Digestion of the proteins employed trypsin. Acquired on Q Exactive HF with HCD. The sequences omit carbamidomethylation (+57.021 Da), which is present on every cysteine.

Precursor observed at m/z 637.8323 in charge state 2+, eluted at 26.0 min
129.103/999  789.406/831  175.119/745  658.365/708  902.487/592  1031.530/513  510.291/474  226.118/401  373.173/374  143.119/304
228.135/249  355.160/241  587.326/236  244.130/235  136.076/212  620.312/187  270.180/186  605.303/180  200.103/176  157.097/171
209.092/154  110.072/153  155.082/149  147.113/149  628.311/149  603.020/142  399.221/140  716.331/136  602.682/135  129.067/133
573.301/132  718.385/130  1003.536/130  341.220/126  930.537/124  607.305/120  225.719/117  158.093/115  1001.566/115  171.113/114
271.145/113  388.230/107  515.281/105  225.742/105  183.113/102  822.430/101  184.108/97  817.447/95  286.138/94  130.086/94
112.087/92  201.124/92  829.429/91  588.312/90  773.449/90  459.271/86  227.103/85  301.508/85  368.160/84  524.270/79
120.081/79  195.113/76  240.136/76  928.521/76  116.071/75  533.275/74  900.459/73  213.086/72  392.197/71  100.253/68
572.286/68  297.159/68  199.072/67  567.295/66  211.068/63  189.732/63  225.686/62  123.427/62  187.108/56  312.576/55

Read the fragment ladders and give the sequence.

Neutral mass 1273.650 Da (precursor m/z 637.8323, 2+).

y ladder, read from the C-terminal end, beginning with water plus a proton (19.018):
y1 175.119: +156.101 = R
y? 388.230: +213.111 = a gap, perhaps G + R, or N + V
y? 459.271: +71.041 = A
y? 587.326: +128.055 = Q
y? 658.365: +71.039 = A
y? 789.406: +131.041 = M
y? 902.487: +113.081 = L/I
y? 1031.530: +129.043 = E
MH+ minus the last y ion: 243.13 = a gap, perhaps D + K, or R + S

b series, read from the N-terminus, starting from a proton (1.007):
b2 244.130: +243.123 = a gap, perhaps D + K, or R + S
b3 373.173: +129.043 = E

Reading, N- to C-terminus: <gap 243.123>ELMAQA<gap 213.111>R (unresolved stretches are given as masses). Leu and Ile weigh the same, so both are written L.

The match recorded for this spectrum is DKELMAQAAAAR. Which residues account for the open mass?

DK accounts for the 243.123 gap (calc. 243.122).
AAA accounts for the 213.111 gap (calc. 213.111).
Whole peptide: calculated 1273.645 Da, measured 1273.650.

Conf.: 99%
Peak identities: 789.406 = y8, 175.119 = y1, 658.365 = y7, 902.487 = y9, 1031.530 = y10, 226.118 = b2-H2O, 373.173 = b3, 355.160 = b3-H2O, 587.326 = y6, 244.130 = b2, 158.093 = y1-NH3, 388.230 = y4, 112.087 = imm. R-NH3, 459.271 = y5, 227.103 = b2-NH3